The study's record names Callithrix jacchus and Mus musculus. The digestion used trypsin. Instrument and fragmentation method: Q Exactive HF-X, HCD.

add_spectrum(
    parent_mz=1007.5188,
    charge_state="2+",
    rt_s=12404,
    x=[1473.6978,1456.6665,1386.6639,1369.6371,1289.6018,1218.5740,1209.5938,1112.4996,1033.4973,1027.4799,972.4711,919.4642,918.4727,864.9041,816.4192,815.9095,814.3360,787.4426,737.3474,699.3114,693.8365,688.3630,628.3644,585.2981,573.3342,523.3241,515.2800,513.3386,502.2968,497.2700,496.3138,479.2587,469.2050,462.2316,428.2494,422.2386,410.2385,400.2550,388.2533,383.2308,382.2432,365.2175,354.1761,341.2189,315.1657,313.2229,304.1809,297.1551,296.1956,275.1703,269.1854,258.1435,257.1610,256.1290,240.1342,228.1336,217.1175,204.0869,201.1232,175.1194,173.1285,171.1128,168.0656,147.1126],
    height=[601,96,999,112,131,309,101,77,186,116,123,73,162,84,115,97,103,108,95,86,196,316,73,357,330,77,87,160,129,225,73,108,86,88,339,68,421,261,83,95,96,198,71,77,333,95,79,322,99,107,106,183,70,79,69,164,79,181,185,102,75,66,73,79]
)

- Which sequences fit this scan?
  ISLGGISPAGQDMVDANLQK, 99%

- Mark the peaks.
  147.1126  y1
171.1128  LG internal
173.1285  a2
201.1232  b2
228.1336  NL internal
256.1290  SPA internal
257.1610  y2-18
258.1435  y2-17
275.1703  y2
296.1956  b3-18
315.1657  SLGG internal
341.2189  LGGI internal
354.1761  PAGQ internal
388.2533  y3
400.2550  a5
410.2385  b5-18
428.2494  b5
469.2050  PAGQD internal
502.2968  y4
523.3241  b6-18
573.3342  y5
628.3644  b7
688.3630  y6
693.8365  y13^2
737.3474  y14^2
918.4727  y8
1033.4973  y9
1209.5938  b13-18
1218.5740  y11
1289.6018  y12
1369.6371  y13-17
1386.6639  y13
1456.6665  y14-17
1473.6978  y14

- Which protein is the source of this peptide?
  Metaxin (MTX3, A0A8I3X2L5, Callithrix jacchus), residues 243 to 262.